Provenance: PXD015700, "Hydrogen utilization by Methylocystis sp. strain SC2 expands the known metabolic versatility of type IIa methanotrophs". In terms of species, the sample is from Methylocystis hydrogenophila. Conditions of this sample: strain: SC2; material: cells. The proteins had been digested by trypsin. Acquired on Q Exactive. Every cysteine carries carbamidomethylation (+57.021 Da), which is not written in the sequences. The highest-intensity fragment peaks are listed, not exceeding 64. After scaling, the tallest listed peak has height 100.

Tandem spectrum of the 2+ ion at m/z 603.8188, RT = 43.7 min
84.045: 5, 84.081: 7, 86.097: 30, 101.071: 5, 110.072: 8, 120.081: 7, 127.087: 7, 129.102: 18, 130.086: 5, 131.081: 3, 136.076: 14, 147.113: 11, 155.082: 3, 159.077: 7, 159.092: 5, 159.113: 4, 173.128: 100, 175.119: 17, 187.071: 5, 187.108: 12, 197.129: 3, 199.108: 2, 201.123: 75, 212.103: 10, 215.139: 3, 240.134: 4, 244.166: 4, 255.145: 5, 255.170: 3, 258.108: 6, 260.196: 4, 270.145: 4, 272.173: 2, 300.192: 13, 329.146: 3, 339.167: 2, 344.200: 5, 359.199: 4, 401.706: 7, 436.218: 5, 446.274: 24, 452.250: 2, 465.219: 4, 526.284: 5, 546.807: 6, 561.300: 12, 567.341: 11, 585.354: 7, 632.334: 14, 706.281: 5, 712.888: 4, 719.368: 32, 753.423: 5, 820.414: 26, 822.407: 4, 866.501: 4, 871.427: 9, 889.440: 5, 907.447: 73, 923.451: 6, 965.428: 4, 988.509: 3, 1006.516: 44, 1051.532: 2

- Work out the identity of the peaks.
  a2 = 173.128, b2 = 201.123, y9 = 907.447, y10 = 1006.516, y7 = 719.368, imm. L/I = 86.097, y8 = 820.414, y4 = 446.274, y1 = 175.119, y6 = 632.334, b3 = 300.192, internal-VS = 187.108, y5 = 561.300, y8-H2O^2+ = 401.706, internal-SA = 159.077, internal-AD = 187.071, y9-H2O = 889.440, internal-VS-CO = 159.113, internal-LT = 215.139, internal-LT-H2O = 197.129, internal-SA-CO = 131.081, y10-H2O = 988.509

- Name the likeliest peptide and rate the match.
  SIVSTSADGLTR
Match probability: 99%

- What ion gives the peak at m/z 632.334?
  You are looking at y6 at m/z 632.334, which corresponds to the last 6 residues (ADGLTR), charge 1+.

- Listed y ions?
  y1, y4, y5, y6, y7, y8, y9 and y10.

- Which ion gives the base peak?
  mz=173.128; ion=a2; description=the first 2 residues (SI), charge 1+, minus CO